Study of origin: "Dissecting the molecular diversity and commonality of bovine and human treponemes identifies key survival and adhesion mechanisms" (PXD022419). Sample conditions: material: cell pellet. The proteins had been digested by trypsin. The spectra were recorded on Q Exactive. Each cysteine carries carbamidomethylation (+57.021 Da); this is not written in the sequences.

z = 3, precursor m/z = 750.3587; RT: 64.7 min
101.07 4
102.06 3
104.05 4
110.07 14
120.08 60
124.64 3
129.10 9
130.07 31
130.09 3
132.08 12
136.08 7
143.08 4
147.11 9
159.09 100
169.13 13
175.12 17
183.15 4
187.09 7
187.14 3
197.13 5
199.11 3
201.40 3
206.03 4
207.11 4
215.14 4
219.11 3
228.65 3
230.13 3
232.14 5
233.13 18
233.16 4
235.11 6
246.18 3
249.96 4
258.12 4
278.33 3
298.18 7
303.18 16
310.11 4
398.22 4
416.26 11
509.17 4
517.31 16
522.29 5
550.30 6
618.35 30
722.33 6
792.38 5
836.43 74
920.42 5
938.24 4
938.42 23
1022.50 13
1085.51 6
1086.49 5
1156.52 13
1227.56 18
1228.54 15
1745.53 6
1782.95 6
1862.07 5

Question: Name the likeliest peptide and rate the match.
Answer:
1. ILGEHGDSEFAAWSMTTIAGR: very strong, 99%

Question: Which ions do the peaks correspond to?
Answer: 102.06 imm(E); 104.05 imm(M); 110.07 imm(H); 120.08 imm(F); 143.08 int. AA; 159.09 imm(W); 175.12 y1; 187.14 int. TI-CO; 197.13 int. TI-H2O; 215.14 int. TI; 219.11 int. FA; 230.13 int. AW-CO; 232.14 y2; 258.12 int. AW; 303.18 y3; 310.11 int. HGD; 416.26 y4; 517.31 y5; 550.30 b5; 618.35 y6; 722.33 b7; 836.43 y8; 920.42 b9-H2O; 938.42 b9; 1022.50 y9; 1156.52 b11; 1227.56 b12